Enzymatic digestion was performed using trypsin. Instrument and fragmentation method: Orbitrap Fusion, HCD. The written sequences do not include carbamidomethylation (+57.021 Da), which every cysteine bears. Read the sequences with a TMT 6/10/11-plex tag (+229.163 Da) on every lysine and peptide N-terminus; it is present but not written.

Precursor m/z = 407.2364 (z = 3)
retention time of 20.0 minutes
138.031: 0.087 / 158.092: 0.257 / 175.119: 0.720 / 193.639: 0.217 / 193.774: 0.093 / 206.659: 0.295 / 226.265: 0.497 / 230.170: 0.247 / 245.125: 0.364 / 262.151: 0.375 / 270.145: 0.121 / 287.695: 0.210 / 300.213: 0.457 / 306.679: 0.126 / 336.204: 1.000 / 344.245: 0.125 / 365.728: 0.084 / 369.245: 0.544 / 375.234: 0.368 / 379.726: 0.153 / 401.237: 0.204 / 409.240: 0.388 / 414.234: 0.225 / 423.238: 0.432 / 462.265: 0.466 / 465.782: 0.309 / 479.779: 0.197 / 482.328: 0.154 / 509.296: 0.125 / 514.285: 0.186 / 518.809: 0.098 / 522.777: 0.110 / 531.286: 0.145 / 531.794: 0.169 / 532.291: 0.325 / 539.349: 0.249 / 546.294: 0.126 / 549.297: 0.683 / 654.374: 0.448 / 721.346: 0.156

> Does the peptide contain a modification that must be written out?
No reportable modification.

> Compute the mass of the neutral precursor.
1218.687 Da, the result of (m/z minus 1.00728) times 3.

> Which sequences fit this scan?
1. RLGDSSLSR	99%

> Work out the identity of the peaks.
[(158.09, "y1-17"), (175.12, "y1"), (193.64, "b1^2+"), (230.17, "cleaved tag"), (245.13, "y2-17"), (262.15, "y2"), (336.20, "b4^2+"), (375.23, "y3"), (414.23, "b6-18^2+"), (423.24, "b6^2+"), (462.27, "y4"), (479.78, "b7^2+"), (482.33, "b2-17"), (514.29, "b8-18^2+"), (531.29, "y5-18"), (539.35, "b3-17"), (549.30, "y5"), (654.37, "b4-17"), (721.35, "y7")]

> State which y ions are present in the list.
y1, y2, y3, y4, y5 and y7.